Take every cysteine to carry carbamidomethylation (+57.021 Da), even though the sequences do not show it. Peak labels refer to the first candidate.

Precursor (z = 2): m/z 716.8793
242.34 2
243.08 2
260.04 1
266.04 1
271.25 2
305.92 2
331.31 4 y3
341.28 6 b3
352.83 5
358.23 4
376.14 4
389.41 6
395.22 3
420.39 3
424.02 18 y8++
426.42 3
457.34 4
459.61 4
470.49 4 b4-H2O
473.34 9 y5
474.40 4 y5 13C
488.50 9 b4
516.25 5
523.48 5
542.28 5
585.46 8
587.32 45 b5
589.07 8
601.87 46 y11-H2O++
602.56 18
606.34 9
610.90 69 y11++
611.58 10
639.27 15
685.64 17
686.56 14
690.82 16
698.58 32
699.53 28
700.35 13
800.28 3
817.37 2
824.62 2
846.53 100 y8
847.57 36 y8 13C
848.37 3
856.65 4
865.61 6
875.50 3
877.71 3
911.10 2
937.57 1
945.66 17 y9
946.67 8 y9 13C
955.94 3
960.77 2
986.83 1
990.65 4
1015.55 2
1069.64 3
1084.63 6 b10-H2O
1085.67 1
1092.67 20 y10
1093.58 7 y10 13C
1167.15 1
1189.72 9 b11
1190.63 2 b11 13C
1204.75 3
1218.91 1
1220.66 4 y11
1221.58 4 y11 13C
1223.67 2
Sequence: VIQM[+15.9949]VPEFAASPK [99%]
Theoretical neutral mass: 1431.7432 Da | Precursor error: +0.6 ppm | Explained intensity: 58% | Cleavages seen: 7 of 12 | Organism: Homo sapiens | Order taken from the database: V1-I2, P6-F8, P12-K13

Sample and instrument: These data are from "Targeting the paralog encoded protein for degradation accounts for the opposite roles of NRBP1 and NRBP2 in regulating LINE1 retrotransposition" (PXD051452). Biological source: Homo sapiens. The study asks how the paralogous pseudokinases NRBP1 and NRBP2 regulate LINE1 retrotransposition. Endogenous NRBP1/2 was immunoprecipitated from MCF-7 cells with an antibody recognising both proteins and compared with a normal rabbit IgG control, in three replicates, to define the interactome. Recorded for this sample: strain: MCF-7; material: cells; extract: immunoprecipitate, in-gel trypsin digest. The protease used was trypsin. Expect fragment mass errors of up to 0.5 m/z.